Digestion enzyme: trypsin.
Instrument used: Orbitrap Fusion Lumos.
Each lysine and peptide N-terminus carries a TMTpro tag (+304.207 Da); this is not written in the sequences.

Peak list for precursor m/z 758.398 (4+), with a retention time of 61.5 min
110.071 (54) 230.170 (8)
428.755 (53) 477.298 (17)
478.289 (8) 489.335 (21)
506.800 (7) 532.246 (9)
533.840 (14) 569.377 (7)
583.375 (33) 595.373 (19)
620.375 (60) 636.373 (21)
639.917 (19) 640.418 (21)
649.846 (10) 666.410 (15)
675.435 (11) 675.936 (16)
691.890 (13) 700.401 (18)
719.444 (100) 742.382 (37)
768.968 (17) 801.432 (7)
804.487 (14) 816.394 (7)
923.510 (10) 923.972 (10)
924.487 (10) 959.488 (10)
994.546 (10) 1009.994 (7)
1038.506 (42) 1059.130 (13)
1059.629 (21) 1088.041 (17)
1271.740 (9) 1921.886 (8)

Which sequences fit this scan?
1) ALMVHVGGDNMSDQPKPLGGGGER, 99%

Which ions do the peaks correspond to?
532.246 (y6) | 742.382 (y8) | 1271.740 (y10) | 636.373 (y10 2+) | 700.401 (y11 2+) | 801.432 (y13 2+) | 923.972 (y15 2+) | 1009.994 (y17 2+) | 1038.506 (y18 2+) | 1088.041 (y19 2+) | 489.335 (b2) | 620.375 (b3) | 719.444 (b4) | 428.755 (b5 2+) | 478.289 (b6 2+) | 506.800 (b7 2+) | 649.846 (b10 2+) | 816.394 (b13 2+) | 691.890 (y11-NH3 2+) | 110.071 (imm H)
Likely also present: KTDLVIAGEAAGSK/3 at m/z 758.13, with 595.373 (y3) | 666.410 (y4) | 923.510 (y7) | 994.546 (y8)